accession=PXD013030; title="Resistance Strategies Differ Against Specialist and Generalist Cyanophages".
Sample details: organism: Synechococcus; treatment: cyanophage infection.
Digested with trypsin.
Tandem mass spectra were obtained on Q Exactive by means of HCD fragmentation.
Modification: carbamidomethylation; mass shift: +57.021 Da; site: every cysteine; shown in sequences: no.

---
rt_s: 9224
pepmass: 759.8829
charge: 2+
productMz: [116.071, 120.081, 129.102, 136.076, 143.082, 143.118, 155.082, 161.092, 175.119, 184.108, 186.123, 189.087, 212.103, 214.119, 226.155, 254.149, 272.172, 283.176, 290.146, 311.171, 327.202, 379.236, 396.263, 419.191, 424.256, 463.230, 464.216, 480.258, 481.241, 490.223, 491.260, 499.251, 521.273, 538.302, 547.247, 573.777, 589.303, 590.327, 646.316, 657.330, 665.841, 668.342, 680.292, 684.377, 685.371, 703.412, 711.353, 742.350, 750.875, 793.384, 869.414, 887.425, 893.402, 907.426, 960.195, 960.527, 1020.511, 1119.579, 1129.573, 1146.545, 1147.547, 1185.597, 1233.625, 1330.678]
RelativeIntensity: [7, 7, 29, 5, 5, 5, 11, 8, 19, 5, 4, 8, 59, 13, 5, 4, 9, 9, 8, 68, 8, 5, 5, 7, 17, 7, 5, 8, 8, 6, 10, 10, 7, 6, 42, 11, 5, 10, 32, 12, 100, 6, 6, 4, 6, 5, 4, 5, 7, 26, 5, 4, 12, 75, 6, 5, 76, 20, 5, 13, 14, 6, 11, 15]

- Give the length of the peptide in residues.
  Peptide length = 14 residues.

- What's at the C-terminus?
  The residue is arginine (R).

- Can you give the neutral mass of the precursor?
  1517.751 Da, calculated as (m/z − 1.00728) × 2.

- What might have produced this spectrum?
  STPNVINFVGAEDR (99%)

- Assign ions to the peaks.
  * 120.081 = immonium F
* 161.092 = a2
* 175.119 = y1
* 184.108 = internal PN-CO
* 186.123 = internal NV-CO
* 189.087 = b2
* 212.103 = internal PN
* 214.119 = internal NV
* 290.146 = y2
* 311.171 = internal PNV
* 327.202 = internal NVI
* 419.191 = y3
* 424.256 = internal PNVI
* 481.241 = b5-H2O
* 490.223 = y4
* 499.251 = b5
* 538.302 = internal PNVIN
* 547.247 = y5
* 646.316 = y6
* 657.330 = y12-NH3++
* 665.841 = y12++
* 685.371 = internal PNVINF
* 750.875 = prec-H2O++
* 793.384 = y7
* 907.426 = y8
* 1020.511 = y9
* 1119.579 = y10
* 1233.625 = y11
* 1330.678 = y12

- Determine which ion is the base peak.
  m/z 665.841, ion y12++, the last 12 residues (PNVINFVGAEDR), charge 2+.

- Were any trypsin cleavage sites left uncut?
  Zero.

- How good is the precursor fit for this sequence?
  The calculated value is m/z 759.8810, and the resulting error is +2.5 ppm.

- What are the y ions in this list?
  y1, y2, y3, y4, y5, y6, y7, y8, y9, y10, y11 and y12.